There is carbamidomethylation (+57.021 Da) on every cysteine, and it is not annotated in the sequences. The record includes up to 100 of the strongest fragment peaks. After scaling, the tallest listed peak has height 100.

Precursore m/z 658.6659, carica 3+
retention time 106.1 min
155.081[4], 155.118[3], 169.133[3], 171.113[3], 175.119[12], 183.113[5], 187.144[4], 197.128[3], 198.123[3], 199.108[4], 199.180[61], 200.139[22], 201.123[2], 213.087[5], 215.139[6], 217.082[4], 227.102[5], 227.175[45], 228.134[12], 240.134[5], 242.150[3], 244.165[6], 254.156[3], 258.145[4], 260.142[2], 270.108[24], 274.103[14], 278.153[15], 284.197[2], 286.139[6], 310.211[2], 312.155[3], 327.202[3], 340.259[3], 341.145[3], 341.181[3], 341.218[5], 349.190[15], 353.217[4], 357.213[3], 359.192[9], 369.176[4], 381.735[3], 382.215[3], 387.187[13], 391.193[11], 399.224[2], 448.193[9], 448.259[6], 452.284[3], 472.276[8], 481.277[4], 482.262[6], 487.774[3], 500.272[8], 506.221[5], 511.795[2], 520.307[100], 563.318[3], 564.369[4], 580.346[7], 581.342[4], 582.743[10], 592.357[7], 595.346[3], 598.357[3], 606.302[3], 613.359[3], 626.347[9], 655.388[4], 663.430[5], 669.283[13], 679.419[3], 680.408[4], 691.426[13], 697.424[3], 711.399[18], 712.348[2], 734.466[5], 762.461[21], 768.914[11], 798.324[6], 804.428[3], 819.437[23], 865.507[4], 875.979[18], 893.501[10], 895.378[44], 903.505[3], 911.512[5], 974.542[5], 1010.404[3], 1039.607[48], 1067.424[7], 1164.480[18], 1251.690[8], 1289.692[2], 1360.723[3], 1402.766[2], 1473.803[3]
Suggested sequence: NILGTVVLPGDPEYDTDR
Estimated confidence: 0.99
Runners-up: -
Formula: C86H136N22O31
Theoretical neutral mass: 1972.9742 Da
Error: +0.9 ppm
Explained intensity: 27%
Bonds covered: 13 of 17
Protein match: Oxidoreductase, FAD-binding protein (SPOA0208, Q5LL21)
Position in protein: 42-59
Organism: Ruegeria pomeroyi
Residues whose order the peaks leave open: N1-I2, G4-V6, T16-D17
Fragment matches:
  895.378 y7
  270.108 internal-PGD
  200.139 a2
  1164.480 y10
  669.283 y5
  175.119 y1
  228.134 b2
  391.193 y3
  582.743 y10^2+
  448.193 y7^2+
  1067.424 y9
  580.346 b6-H2O
  482.262 b5-NH3
  798.324 y6
  506.221 y4
  341.218 b3
  240.134 internal-GTV-H2O
  258.145 internal-GTV
  481.277 b5-H2O
  357.213 internal-GTVV
  679.419 b7-H2O
  598.357 b6
  697.424 b7
  1010.404 y8
  284.197 internal-ILG
  310.211 internal-VLP

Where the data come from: Organisms in this study: Alteromonas macleodii and Ruegeria pomeroyi DSS-3. Conditions of this sample: strain: DSS-3; material: cells; medium: glucose + acetate. The proteins had been digested by trypsin. For these measurements the instrument was Orbitrap Fusion.